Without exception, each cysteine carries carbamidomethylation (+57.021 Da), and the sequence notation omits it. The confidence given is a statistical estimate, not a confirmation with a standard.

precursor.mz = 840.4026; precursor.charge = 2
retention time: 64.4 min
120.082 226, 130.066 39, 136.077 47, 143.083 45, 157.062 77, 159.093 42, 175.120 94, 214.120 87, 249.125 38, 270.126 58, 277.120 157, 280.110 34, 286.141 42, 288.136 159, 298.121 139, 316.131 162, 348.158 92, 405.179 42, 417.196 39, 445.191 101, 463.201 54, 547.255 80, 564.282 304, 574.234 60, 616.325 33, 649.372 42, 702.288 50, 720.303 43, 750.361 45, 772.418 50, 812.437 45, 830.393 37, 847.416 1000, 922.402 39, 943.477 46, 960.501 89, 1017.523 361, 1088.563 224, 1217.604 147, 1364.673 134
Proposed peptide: EWFEAGLPWPYER
Certainty: high
Alternative assignments: nothing close
Modifications: none; Mass error: +7.5 ppm; Source protein: Protein ABHD15 (ABHD15, Q6UXT9); Taxon: Homo sapiens; Measured neutral mass: 1678.791 Da
Peak annotations:
  847.42 y6
  1017.52 y8
  564.28 y4
  120.08 imm F
  1088.56 y9
  316.13 b2
  288.14 a2
  277.12 internal FE
  1217.60 y10
  298.12 b2-H2O
  1364.67 y11
  445.19 b3-H2O
  175.12 y1
  348.16 internal FEA
  960.50 y7
  547.26 y4-NH3
  574.23 b4-H2O
  463.20 b3
  702.29 b6-H2O
  136.08 imm Y
  943.48 y7-NH3
  750.36 y5
  720.30 b6
  405.18 internal FEAG
  159.09 imm W
  249.13 internal FE-CO
  830.39 y6-NH3

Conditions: Species of origin: Homo sapiens. Digestion was done with trypsin. Fragment ions were generated by HCD.